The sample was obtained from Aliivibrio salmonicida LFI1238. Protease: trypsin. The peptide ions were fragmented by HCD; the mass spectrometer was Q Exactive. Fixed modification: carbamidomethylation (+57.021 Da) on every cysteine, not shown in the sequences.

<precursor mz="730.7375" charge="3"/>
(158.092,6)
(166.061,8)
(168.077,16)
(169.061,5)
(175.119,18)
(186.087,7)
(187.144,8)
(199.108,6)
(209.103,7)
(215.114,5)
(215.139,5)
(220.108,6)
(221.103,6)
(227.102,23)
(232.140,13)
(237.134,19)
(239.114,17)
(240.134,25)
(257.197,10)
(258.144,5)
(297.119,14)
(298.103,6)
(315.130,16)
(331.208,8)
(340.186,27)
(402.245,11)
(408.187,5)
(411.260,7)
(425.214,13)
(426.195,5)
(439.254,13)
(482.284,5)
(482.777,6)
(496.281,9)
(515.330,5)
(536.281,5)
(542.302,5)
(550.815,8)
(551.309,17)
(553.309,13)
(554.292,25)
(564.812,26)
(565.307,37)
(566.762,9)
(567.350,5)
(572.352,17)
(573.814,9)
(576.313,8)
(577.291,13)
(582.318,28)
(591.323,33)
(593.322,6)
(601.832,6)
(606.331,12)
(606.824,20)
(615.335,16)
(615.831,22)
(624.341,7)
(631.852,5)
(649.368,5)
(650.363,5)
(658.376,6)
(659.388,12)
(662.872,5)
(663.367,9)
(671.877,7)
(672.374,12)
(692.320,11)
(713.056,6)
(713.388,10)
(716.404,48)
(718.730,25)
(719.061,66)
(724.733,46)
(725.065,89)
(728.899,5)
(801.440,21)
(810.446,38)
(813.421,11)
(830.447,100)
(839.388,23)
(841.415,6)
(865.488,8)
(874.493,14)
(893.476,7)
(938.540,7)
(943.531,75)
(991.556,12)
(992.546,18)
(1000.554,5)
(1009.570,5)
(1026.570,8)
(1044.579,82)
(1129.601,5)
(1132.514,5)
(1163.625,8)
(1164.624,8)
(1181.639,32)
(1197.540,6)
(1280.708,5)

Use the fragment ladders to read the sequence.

Precursor m/z 730.7375, charge 3+, neutral mass 2189.191 Da.

y ladder, starting at 19.018 for water plus a proton, read from the C-terminus:
y1 175.119: +156.101 = R
y2 232.140: +57.021 = G
y3 331.208: +99.068 = V
y4 402.245: +71.037 = A
y5 515.330: +113.085 = L/I
y6 572.352: +57.022 = G
y7 659.388: +87.036 = S
y8 716.404: +57.016 = G
y9 830.447: +114.043 = N
y10 943.531: +113.084 = L/I
y11 1044.579: +101.048 = T
y12 1181.639: +137.060 = H
y13 1280.708: +99.069 = V
How far from the last y ion to MH+? 909.49 = a stretch of undetermined residues

b ions read from the N-terminal end; the starting point is a proton (1.007):
b2 186.087: +185.080 = possibly A + N, or G + Q
b3 315.130: +129.043 = E
b? 1009.570: +694.440 = a stretch of undetermined residues

b 315.130 plus y 1280.708 differs from the neutral mass plus two protons by 595.37 = a stretch of undetermined residues

These singly charged ions give only part of the sequence: [gap 185.080]E[gap 595.37]VHTLNGSGLAVGR. L is written for L/I.

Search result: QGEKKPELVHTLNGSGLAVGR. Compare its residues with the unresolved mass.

QG accounts for the 185.080 gap (calc. 185.080).
KKPEL accounts for the 595.37 gap (calc. 595.369).
Calculated mass 2189.192 Da; observed 2189.191 Da.

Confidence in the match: 0.99
Ions assigned: 175.119 is y1, 232.140 is y2, 331.208 is y3, 402.245 is y4, 515.330 is y5, 572.352 is y6, 659.388 is y7, 716.404 is y8, 830.447 is y9, 943.531 is y10, 1044.579 is y11, 1181.639 is y12, 591.323 is y12++, 1280.708 is y13, 810.446 is y16++, 874.493 is y17++, 938.540 is y18++, 186.087 is b2, 315.130 is b3, 1009.570 is b9, 573.814 is b10++, 624.341 is b11++, 215.114 is y2-NH3, 813.421 is y9-NH3, 1026.570 is y11-H2O, 1163.625 is y12-H2O, 582.318 is y12-H2O++, 631.852 is y13-H2O++, 801.440 is y16-H2O++, 865.488 is y17-H2O++, 168.077 is b2-H2O, 169.061 is b2-NH3, 297.119 is b3-H2O, 298.103 is b3-NH3, 425.214 is b4-H2O, 426.195 is b4-NH3, 553.309 is b5-H2O, 554.292 is b5-NH3, 650.363 is b6-H2O, 893.476 is b8-NH3, 991.556 is b9-H2O, 992.546 is b9-NH3, 496.281 is b9-H2O++, 1129.601 is b10-NH3, 564.812 is b10-H2O++, 565.307 is b10-NH3++, 615.335 is b11-H2O++, 615.831 is b11-NH3++, 671.877 is b12-H2O++, 672.374 is b12-NH3++, 728.899 is b13-H2O++, 158.092 is a2, 724.733 is prec-H2O+++, 725.065 is prec-NH3+++, 187.144 is int TL-CO, 199.108 is int PE-CO, 215.139 is int TL, 221.103 is int HT-H2O, 227.102 is int PE, 237.134 is int VH, 239.114 is int HT, 240.134 is int EK-H2O, 257.197 is int KK, 258.144 is int EK, 340.186 is int PEL, 439.254 is int PELV, 576.313 is int PELVH, 1164.624 is y12-H2O isotope